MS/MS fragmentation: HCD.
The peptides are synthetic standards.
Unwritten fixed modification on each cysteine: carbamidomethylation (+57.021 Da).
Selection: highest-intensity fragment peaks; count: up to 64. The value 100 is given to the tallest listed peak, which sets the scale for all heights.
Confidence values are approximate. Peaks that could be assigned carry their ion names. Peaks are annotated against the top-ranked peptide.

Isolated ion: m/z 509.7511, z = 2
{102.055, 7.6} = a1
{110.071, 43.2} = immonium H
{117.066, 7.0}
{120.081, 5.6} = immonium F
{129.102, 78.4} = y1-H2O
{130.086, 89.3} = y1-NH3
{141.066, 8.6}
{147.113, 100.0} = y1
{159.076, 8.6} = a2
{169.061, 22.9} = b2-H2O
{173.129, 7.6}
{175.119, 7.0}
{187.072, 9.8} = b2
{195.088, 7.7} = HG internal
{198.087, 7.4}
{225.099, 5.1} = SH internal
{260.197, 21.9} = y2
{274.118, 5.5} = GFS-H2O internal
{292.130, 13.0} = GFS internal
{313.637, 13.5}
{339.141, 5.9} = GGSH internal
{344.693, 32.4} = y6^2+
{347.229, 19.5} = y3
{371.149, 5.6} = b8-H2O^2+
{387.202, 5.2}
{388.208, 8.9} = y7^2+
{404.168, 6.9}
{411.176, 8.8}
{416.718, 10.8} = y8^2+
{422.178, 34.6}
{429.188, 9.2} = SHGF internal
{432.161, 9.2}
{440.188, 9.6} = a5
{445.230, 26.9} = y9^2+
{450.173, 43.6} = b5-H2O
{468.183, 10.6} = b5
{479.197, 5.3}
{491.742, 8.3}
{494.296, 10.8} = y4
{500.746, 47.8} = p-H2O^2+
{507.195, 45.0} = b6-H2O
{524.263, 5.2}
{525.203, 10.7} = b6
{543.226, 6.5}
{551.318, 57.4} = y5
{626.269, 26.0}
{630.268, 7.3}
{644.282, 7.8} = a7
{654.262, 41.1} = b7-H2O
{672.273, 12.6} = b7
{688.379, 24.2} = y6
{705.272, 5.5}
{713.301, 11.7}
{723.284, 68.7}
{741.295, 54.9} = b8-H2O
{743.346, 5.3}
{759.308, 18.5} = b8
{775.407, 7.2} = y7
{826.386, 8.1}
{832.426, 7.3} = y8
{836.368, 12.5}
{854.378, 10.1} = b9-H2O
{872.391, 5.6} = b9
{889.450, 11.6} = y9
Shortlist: {"EGGSHGFSLK": "confident"}
Modifications: none | Monoisotopic mass: 1017.4880 Da | Precursor neutral mass: 1017.488 Da